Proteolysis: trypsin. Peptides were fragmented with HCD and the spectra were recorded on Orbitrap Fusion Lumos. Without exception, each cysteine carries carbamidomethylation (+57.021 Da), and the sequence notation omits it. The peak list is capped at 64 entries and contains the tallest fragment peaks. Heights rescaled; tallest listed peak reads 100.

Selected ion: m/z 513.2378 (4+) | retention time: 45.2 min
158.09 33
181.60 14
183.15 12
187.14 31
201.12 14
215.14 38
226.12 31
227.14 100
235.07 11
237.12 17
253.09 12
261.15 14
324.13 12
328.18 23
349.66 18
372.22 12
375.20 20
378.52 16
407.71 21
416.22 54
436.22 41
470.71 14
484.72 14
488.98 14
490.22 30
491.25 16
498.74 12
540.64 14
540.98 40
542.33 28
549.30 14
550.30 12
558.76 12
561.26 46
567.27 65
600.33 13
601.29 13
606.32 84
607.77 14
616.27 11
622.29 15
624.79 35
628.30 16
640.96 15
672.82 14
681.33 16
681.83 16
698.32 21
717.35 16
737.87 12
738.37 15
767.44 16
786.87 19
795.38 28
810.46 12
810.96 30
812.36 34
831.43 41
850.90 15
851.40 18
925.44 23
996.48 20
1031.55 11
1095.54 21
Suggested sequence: NAM(ox)QDLIDHAINHADNNK (high)
Modified residues: oxidation on M3; Elemental formula: C83H132N28O31S; Mass error: -5.5 ppm; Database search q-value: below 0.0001
Identified fragments: {"261.15": "y2", "375.20": "y3", "490.22": "y4", "561.26": "y5", "698.32": "y6", "349.66": "y6++", "812.36": "y7", "925.44": "y8", "996.48": "y9", "498.74": "y9++", "567.27": "y10++", "378.52": "y10+++", "624.79": "y11++", "681.33": "y12++", "737.87": "y13++", "795.38": "y14++", "622.29": "y16+++", "558.76": "y10-NH3++", "616.27": "y11-NH3++", "672.82": "y12-NH3++", "786.87": "y14-NH3++", "850.90": "y15-NH3++", "738.37": "b7-CH4SO", "158.09": "a2", "324.13": "DHA internal", "681.83": "y12++ isotope", "851.40": "y15-NH3++ isotope"}